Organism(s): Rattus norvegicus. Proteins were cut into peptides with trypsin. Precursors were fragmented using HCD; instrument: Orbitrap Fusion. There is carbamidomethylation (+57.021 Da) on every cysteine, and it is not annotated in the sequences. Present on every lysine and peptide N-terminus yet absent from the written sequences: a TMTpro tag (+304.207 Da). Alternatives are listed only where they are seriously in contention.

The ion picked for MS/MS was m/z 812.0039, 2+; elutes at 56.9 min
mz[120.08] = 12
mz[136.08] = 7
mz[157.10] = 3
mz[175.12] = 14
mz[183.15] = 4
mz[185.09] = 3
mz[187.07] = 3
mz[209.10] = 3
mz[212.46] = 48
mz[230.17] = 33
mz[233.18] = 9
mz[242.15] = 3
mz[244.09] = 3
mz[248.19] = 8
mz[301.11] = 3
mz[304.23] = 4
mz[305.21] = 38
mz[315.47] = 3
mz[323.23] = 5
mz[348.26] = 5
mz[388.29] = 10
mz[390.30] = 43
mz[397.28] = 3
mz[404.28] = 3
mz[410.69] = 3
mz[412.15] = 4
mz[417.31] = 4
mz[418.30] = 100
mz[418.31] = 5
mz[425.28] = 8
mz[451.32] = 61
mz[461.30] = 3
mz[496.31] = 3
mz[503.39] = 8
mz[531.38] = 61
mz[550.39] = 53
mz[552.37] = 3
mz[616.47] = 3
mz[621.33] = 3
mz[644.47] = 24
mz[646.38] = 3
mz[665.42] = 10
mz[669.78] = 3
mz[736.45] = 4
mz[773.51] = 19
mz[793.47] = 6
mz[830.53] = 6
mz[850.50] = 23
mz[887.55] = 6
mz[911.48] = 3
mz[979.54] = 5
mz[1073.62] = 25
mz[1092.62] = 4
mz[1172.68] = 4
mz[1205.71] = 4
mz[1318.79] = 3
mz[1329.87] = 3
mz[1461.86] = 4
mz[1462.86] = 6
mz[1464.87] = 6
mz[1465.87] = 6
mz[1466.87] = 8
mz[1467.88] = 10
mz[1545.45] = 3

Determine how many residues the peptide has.
Length: 10 residues.

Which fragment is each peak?
187.07: internal EG | 244.09: internal EGG | 301.11: internal GGAD | 305.21: intact tag | 390.30: a1 | 418.30: b1 | 451.32: y1 | 503.39: a2 | 531.38: b2 | 550.39: y2 | 616.47: a3 | 644.47: b3 | 665.42: y3 | 736.45: y4 | 773.51: b4 | 793.47: y5 | 830.53: b5 | 850.50: y6 | 887.55: b6 | 979.54: y7 | 1073.62: b8 | 1092.62: y8 | 1172.68: b9 | 1205.71: y9

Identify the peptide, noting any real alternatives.
LLLEGGADVK (very strong)

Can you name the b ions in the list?
b1, b2, b3, b4, b5, b6, b8 and b9.

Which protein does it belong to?
RCG45481, isoform CRA_a (Asb6, A6JU06), residues 193 to 202.

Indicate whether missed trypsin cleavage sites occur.
Count: 0.

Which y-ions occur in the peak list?
y1, y2, y3, y4, y5, y6, y7, y8 and y9.